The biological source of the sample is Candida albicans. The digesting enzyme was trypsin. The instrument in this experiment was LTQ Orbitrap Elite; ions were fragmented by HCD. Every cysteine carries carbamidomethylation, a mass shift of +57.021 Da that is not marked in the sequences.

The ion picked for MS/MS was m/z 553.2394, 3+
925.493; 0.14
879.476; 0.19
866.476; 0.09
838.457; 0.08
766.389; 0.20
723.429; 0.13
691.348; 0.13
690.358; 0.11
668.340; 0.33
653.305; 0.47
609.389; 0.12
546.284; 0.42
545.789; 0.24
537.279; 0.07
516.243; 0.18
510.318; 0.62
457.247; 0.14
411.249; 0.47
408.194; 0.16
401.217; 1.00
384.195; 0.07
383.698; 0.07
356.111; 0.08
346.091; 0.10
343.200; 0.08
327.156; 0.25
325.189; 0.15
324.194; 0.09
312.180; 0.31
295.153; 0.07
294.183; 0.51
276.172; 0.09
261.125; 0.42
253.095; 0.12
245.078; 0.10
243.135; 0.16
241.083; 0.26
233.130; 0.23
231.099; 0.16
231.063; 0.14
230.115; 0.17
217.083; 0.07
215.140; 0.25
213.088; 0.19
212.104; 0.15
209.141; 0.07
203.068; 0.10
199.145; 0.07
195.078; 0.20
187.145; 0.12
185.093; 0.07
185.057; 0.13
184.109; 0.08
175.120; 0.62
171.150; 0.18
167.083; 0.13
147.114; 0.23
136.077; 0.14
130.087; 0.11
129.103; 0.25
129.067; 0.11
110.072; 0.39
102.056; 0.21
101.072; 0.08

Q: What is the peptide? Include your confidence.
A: EEDDDESDNVVVHR
Estimated probability: 99%
Other contenders: none

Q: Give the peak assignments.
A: [(102.06, "a1"), (110.07, "imm(H)"), (175.12, "y1"), (231.10, "a2"), (241.08, "b2-H2O"), (295.15, "y2-NH3"), (312.18, "y2"), (346.09, "DDD internal"), (356.11, "b3-H2O"), (411.25, "y3"), (510.32, "y4"), (609.39, "y5"), (723.43, "y6"), (838.46, "y7"), (925.49, "y8")]

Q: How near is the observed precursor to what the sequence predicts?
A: Theoretical m/z 553.2361; mass error +6.0 ppm.

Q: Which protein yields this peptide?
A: Uncharacterized protein (CAALFM_C303920WA, A0A1D8PJT6), residues 36 to 49.

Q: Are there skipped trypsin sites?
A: No missed sites.